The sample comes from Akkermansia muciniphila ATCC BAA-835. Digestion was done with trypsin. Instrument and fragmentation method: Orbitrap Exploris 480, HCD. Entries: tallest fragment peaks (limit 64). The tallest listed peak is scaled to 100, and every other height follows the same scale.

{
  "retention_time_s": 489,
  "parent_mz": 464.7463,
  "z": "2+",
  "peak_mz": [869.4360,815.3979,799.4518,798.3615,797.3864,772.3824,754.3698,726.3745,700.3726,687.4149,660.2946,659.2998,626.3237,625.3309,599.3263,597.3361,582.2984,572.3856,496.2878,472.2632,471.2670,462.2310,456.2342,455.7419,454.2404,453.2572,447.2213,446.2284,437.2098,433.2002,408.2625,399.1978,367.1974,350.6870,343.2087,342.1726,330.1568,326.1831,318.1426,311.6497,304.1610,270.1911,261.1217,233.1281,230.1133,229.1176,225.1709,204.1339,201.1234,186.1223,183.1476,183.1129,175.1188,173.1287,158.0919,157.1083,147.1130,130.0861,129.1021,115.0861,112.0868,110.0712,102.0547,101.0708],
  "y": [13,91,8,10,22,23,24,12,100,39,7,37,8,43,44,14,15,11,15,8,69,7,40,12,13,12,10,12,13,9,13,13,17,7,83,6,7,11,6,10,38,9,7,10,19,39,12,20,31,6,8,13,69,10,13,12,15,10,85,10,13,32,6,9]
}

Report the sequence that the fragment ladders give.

Precursor: m/z 464.7463; charge: 2+; neutral mass: 927.478 Da.

y-ion series, C-terminus onward, starting at 19.018 (water plus a proton):
y1 175.1188: +156.1010 = R
y3 343.2087: +168.0899 = possibly A + P
y4 471.2670: +128.0583 = Q
y5 599.3263: +128.0593 = Q
y6 700.3726: +101.0463 = T
y7 815.3979: +115.0253 = D
Remaining mass between the last y ion and MH+: 113.09 = L/I

b ladder, starting at 1.007 for a proton, read from the N-terminus:
b2 229.1176: +228.1103 = possibly D + L/I, or E + V, or M + P
b? 754.3698: +525.2522 = a gap that this step does not resolve
From the last b ion up to MH+ less water: 156.10 = R

Reading, N- to C-terminus: LDTQQ[168.0899]R (unresolved stretches are given as masses). L stands for leucine or isoleucine, which have the same mass.

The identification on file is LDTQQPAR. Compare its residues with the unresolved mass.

168.0899 Da is PA, whose residues add up to 168.090.
The whole peptide comes to 927.477 Da, against 927.478 measured.

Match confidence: firm, 99%
Assigned peaks:
mz,ion
175.12,y1+
343.21,y3+
471.27,y4+
599.33,y5+
700.37,y6+
350.69,y6++
815.40,y7+
229.12,b2+
754.37,b7+
157.11,y1-H2O+
158.09,y1-NH3+
326.18,y3-NH3+
453.26,y4-H2O+
454.24,y4-NH3+
582.30,y5-NH3+
342.17,y6-NH3++
797.39,y7-H2O+
399.20,y7-H2O++
201.12,a2+
726.37,a7+
455.74,precursor-H2O++
456.23,precursor-NH3++
230.11,internal-TQ
101.07,immonium Q
112.09,immonium R-NH3